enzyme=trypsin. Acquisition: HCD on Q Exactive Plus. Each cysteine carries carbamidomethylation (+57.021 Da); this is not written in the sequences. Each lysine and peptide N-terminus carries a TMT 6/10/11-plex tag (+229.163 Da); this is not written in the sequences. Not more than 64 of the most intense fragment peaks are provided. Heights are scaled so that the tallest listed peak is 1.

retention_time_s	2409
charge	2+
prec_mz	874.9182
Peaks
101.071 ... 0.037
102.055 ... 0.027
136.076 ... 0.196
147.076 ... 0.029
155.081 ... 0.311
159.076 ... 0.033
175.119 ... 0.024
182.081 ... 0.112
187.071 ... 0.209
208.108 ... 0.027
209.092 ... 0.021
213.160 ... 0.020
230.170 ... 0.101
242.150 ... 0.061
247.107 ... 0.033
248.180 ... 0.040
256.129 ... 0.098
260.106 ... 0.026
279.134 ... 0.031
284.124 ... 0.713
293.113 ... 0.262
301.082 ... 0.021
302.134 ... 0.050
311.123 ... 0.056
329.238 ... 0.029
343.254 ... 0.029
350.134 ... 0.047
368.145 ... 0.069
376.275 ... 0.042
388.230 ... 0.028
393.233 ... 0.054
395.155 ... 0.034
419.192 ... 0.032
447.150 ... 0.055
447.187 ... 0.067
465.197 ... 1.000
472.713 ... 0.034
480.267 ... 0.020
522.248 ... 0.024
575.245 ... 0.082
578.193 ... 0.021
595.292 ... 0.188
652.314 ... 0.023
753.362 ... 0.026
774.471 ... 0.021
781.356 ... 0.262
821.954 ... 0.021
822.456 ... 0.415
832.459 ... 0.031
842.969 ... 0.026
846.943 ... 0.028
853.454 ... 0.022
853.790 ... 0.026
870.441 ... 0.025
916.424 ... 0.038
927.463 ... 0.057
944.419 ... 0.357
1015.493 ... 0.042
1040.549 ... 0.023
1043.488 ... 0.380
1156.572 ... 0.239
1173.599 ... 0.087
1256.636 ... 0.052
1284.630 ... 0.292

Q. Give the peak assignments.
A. y1 = 182.08 | y2 = 311.12 | y3 = 368.15 | y4 = 465.20 | b1 = 393.23 | b2 = 480.27 | b3 = 595.29 | b4 = 652.31 | b5 = 781.36 | b6 = 944.42 | b7 = 1043.49 | b8 = 1156.57 | b9 = 1284.63 | y2-H2O = 293.11 | y3-H2O = 350.13 | y4-H2O = 447.19 | y5-H2O = 575.25 | a5 = 753.36 | a6 = 916.42 | a7 = 1015.49 | a9 = 1256.64 | int PG = 155.08 | int GE-CO = 159.08 | int GE = 187.07 | int VL = 213.16 | int LQ = 242.15 | int PGE = 284.12 | immonium Q = 101.07 | immonium E = 102.06 | immonium Y = 136.08 | whole tag = 230.17

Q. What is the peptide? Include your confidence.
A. YSDGEYVLQPGEY, 99%

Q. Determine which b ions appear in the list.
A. b1, b2, b3, b4, b5, b6, b7, b8 and b9.

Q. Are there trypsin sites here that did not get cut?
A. There are none.